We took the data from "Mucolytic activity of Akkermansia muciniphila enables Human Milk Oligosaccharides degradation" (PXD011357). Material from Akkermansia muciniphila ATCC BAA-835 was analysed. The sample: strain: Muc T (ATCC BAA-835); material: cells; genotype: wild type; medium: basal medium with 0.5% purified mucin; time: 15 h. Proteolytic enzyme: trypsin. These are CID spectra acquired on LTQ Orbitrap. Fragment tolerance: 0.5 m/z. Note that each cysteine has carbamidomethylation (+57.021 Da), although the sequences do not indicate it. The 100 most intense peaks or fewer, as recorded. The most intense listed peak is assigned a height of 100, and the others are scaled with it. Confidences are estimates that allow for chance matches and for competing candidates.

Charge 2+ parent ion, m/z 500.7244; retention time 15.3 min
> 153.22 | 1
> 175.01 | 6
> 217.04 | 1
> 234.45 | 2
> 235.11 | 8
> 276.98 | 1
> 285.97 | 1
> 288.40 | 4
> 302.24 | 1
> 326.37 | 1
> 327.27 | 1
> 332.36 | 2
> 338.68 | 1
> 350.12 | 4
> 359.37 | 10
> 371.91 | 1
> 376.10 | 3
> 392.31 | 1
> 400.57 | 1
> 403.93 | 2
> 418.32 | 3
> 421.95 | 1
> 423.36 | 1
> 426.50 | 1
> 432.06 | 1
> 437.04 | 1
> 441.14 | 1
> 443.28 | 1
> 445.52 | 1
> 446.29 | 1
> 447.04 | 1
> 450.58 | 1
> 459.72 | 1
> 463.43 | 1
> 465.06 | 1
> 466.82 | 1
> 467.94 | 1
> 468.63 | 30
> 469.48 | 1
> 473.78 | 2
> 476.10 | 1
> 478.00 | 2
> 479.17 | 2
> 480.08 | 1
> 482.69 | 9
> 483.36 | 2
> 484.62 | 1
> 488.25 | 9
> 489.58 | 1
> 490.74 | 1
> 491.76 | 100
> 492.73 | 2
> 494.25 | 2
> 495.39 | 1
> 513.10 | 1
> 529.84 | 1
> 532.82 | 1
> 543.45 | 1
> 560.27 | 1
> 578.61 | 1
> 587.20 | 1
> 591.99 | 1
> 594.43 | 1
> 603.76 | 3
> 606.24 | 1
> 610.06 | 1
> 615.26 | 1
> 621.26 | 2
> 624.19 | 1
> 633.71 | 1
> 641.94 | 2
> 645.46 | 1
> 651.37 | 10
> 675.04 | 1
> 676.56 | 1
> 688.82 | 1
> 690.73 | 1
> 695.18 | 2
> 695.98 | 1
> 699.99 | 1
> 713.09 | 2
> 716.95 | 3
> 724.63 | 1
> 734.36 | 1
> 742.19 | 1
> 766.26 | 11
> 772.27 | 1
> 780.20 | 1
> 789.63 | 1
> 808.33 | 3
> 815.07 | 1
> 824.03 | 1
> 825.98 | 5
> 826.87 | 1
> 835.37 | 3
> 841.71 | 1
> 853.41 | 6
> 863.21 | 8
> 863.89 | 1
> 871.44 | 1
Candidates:
1. M(+15.99)SDYEAIR, probability 0.99
Molecular formula: C41H65N11O16S | Precursor mass error: +1.1 ppm | Share of listed intensity explained: 54% | Backbone bonds with an ion: 7 of 7 | Organism: Akkermansia muciniphila
Fragment ions: 175.01: y1 | 235.11: b2 | 288.40: y2 | 350.12: b3 | 359.37: y3 | 488.25: y4 | 491.76: prec-H2O++ | 651.37: y5 | 713.09: b6 | 766.26: y6 | 808.33: b7-H2O | 835.37: y7-H2O | 853.41: y7